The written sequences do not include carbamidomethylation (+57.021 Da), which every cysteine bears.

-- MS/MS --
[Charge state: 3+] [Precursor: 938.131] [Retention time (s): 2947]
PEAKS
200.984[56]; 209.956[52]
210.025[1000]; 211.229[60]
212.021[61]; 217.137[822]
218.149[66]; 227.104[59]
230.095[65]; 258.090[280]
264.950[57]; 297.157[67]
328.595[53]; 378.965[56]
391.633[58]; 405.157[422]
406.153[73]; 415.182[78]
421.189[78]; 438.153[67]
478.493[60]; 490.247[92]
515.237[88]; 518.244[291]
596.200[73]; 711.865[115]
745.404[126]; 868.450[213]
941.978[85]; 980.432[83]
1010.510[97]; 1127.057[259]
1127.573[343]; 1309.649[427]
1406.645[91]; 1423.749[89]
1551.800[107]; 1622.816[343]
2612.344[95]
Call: MIGGSNPCFIIAEIGQNHQGDIEIAK (confidence 0.90)
Theoretical neutral mass: 2811.3684 Da; Explained intensity: 48%; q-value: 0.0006; Observed mass: 2811.371 Da
Peak identities: [(218.149, "y2"), (745.404, "y7"), (1010.510, "y9"), (1309.649, "y12"), (711.865, "y13²⁺"), (1551.800, "y14"), (1622.816, "y15"), (868.450, "y16²⁺"), (1127.057, "y20²⁺"), (217.137, "a2"), (405.157, "int PCF"), (415.182, "int GDIE"), (421.189, "int CFI")]

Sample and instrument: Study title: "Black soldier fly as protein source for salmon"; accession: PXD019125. The biological source of the sample is Salmo salar. Skin mucus soluble protein (20 µg in PBS, pH 8 with ammonium bicarbonate) digested with trypsin overnight; nanoLC (Ultimate 3000) coupled to Q Exactive LC-MS/MS; MaxQuant label-free (MaxLFQ) quantification against salmon proteome. Conditions of this sample: material: skin mucus; time: 7 weeks of feeding. The protease used was trypsin. Precursors were fragmented using HCD; instrument: Q Exactive.